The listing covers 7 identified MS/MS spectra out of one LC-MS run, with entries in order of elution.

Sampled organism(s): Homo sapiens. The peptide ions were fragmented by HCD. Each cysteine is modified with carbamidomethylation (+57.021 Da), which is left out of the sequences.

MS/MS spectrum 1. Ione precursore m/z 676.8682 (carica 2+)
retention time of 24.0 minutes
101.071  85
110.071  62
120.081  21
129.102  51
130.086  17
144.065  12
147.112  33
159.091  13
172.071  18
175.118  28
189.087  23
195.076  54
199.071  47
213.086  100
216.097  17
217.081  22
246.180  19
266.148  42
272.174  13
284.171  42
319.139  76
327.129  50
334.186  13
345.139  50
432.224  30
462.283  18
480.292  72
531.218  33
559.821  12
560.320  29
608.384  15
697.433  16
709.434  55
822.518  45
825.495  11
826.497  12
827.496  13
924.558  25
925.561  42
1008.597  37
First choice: DTQWITKPVHK
P(correct): 0.99
Elemental formula: C62H97N17O17
Intensity explained: 60%
Source protein: Large ribosomal subunit protein eL15 (RPL15, P61313)
Taxon: Homo sapiens
Labelled peaks: 101.071 = imm. Q; 110.071 = imm. H; 129.102 = y1-H2O; 130.086 = y1-NH3; 147.112 = y1; 159.091 = imm. W; 189.087 = a2; 199.071 = b2-H2O; 217.081 = b2; 284.171 = y2; 327.129 = b3-H2O; 334.186 = internal PVH; 345.139 = b3; 462.283 = y4-H2O; 480.292 = y4; 531.218 = b4; 559.821 = y9-H2O^2; 560.320 = y9-NH3^2; 608.384 = y5; 709.434 = y6; 822.518 = y7; 1008.597 = y8

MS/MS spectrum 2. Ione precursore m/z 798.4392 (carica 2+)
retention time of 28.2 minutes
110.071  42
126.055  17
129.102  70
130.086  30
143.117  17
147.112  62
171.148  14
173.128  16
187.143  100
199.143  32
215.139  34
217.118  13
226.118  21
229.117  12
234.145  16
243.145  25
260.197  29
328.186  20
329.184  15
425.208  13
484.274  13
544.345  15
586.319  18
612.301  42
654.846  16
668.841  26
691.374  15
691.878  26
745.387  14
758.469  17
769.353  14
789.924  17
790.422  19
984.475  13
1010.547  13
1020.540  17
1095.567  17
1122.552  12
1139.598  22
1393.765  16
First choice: TINKEDHTLGNIIK
P(correct): 0.99
Elemental formula: C69H118N20O23
Intensity explained: 64%
Labelled peaks: 110.071 = imm. H; 129.102 = y1-H2O; 130.086 = y1-NH3; 147.112 = y1; 187.143 = a2; 215.139 = b2; 243.145 = internal NK; 260.197 = y2; 329.184 = b3; 544.345 = y5; 586.319 = b5; 612.301 = b11^2; 668.841 = b12^2; 691.374 = y12^2; 758.469 = y7; 789.924 = prec-NH3^2; 790.422 = prec-NH3^2+i; 1010.547 = y9; 1139.598 = y10

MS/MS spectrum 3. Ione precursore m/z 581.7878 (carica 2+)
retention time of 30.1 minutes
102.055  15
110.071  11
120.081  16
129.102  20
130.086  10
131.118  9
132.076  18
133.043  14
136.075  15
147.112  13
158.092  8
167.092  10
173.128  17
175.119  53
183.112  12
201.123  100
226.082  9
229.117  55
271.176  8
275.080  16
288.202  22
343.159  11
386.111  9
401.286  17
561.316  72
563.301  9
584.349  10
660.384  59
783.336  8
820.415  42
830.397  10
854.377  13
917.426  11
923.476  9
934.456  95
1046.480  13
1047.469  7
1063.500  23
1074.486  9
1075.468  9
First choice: VENCVCLLR
P(correct): 0.95
Elemental formula: C47H83N15O15S2
Intensity explained: 71%
Labelled peaks: 102.055 = imm. E; 133.043 = imm. C(cam); 158.092 = y1-NH3; 175.119 = y1; 201.123 = a2; 229.117 = b2; 271.176 = y2-NH3; 275.080 = internal NC; 288.202 = y2; 343.159 = b3; 401.286 = y3; 561.316 = y4; 660.384 = y5; 820.415 = y6; 917.426 = y7-NH3; 934.456 = y7; 1046.480 = y8-NH3; 1063.500 = y8

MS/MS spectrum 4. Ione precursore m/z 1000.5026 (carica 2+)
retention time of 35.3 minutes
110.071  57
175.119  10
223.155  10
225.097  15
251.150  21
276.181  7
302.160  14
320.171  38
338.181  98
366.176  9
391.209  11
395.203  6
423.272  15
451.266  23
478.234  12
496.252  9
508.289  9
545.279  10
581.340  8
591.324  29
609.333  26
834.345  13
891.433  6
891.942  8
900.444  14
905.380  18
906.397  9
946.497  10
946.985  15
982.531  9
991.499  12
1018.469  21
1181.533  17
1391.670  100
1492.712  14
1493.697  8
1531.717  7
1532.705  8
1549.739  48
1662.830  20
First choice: ISHLGTPLYLACENQQR
P(correct): 0.99
Elemental formula: C86H138N26O27S
Intensity explained: 87%
Source protein: Ankyrin repeat and SOCS box protein 9 (ASB9, Q96DX5)
Taxon: Homo sapiens
Labelled peaks: 110.071 = imm. H; 175.119 = y1; 223.155 = internal HL-CO; 225.097 = internal SH; 251.150 = internal HL; 320.171 = b3-H2O; 338.181 = b3; 395.203 = internal SHLG; 423.272 = a4; 451.266 = b4; 508.289 = b5; 545.279 = y4; 581.340 = a6; 591.324 = b6-H2O; 609.333 = b6; 834.345 = y6; 891.433 = y15-H2O^2; 891.942 = y15-H2O^2+i; 900.444 = y15^2; 905.380 = y7; 982.531 = b9; 991.499 = prec-H2O^2; 1018.469 = y8; 1181.533 = y9; 1391.670 = y11; 1492.712 = y12; 1531.717 = y13-H2O; 1532.705 = y13-NH3; 1549.739 = y13; 1662.830 = y14

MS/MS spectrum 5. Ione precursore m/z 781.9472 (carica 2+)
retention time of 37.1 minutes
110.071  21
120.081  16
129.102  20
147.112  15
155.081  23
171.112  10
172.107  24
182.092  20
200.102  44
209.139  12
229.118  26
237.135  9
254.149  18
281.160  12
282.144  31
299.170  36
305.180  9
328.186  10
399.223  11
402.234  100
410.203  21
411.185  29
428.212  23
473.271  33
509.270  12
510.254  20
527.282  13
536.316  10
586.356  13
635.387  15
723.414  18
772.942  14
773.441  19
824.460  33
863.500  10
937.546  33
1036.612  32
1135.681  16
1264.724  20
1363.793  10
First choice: QAVEVVITHLAPGTK
P(correct): 0.99
Elemental formula: C70H119N19O21
Intensity explained: 90%
Source protein: Calcium-regulated heat-stable protein 1 (CARHSP1, Q9Y2V2)
Taxon: Homo sapiens
Labelled peaks: 110.071 = imm. H; 129.102 = y1-H2O; 147.112 = y1; 155.081 = internal PG; 171.112 = internal AV; 172.107 = a2; 182.092 = b2-H2O; 200.102 = b2; 229.118 = internal VE; 281.160 = b3-H2O; 282.144 = b3-NH3; 299.170 = b3; 305.180 = y3; 328.186 = internal VEV; 399.223 = internal AVEV; 402.234 = y4; 410.203 = b4-H2O; 411.185 = b4-NH3; 428.212 = b4; 473.271 = y5; 509.270 = b5-H2O; 510.254 = b5-NH3; 527.282 = b5; 586.356 = y6; 723.414 = y7; 772.942 = prec-H2O^2; 773.441 = prec-NH3^2; 824.460 = y8; 937.546 = y9; 1036.612 = y10; 1135.681 = y11; 1264.724 = y12; 1363.793 = y13

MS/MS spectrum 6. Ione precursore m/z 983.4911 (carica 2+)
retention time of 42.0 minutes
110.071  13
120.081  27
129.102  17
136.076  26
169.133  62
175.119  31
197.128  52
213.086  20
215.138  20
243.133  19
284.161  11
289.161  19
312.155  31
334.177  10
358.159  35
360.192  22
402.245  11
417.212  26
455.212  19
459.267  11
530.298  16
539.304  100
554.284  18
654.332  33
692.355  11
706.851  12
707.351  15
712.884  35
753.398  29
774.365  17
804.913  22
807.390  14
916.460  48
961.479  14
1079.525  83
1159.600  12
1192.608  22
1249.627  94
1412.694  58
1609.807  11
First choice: IEDPVYGIYYVDHINR
P(correct): 0.99
Elemental formula: C91H132N22O27
Intensity explained: 86%
Source protein: Membrane-associated guanylate kinase, WW and PDZ domain-containing protein 1 (MAGI1, Q96QZ7)
Taxon: Homo sapiens
Labelled peaks: 110.071 = imm. H; 136.076 = imm. Y; 169.133 = internal PV-CO; 175.119 = y1; 197.128 = internal PV; 213.086 = internal DP; 215.138 = a2; 243.133 = b2; 289.161 = y2; 312.155 = internal DPV; 334.177 = internal YGI; 358.159 = b3; 360.192 = internal PVY; 402.245 = y3; 417.212 = internal PVYG; 455.212 = b4; 530.298 = internal PVYGI; 539.304 = y4; 554.284 = b5; 654.332 = y5; 706.851 = y11^2; 707.351 = y11^2+i; 753.398 = y6; 774.365 = b7; 804.913 = y13^2; 916.460 = y7; 1079.525 = y8; 1192.608 = y9; 1249.627 = y10; 1412.694 = y11

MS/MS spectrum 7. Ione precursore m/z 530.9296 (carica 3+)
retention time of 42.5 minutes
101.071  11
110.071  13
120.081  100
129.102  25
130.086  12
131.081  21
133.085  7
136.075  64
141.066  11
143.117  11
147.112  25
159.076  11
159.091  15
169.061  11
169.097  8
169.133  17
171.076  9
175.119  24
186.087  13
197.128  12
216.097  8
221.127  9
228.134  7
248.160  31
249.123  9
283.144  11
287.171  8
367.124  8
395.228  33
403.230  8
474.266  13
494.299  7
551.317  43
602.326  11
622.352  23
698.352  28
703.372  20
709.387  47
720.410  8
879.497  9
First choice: ANN(deam)TFYGLSAGVFTK
P(correct): 0.98
Elemental formula: C73H107N17O23
Intensity explained: 68%
Source protein: Aldehyde dehydrogenase 1A1 (ALDH1A1, P00352)
Taxon: Homo sapiens
Labelled peaks: 120.081 = imm. F; 129.102 = y1-H2O; 130.086 = y1-NH3; 131.081 = internal SA-CO; 136.075 = imm. Y; 141.066 = internal SA-H2O; 147.112 = y1; 159.076 = internal SA; 169.061 = b2-NH3; 186.087 = b2; 216.097 = internal SAG; 221.127 = internal TF-CO; 228.134 = internal AGV; 248.160 = y2; 249.123 = internal TF; 395.228 = y3; 494.299 = y4; 551.317 = y5; 622.352 = y6; 709.387 = y7; 879.497 = y9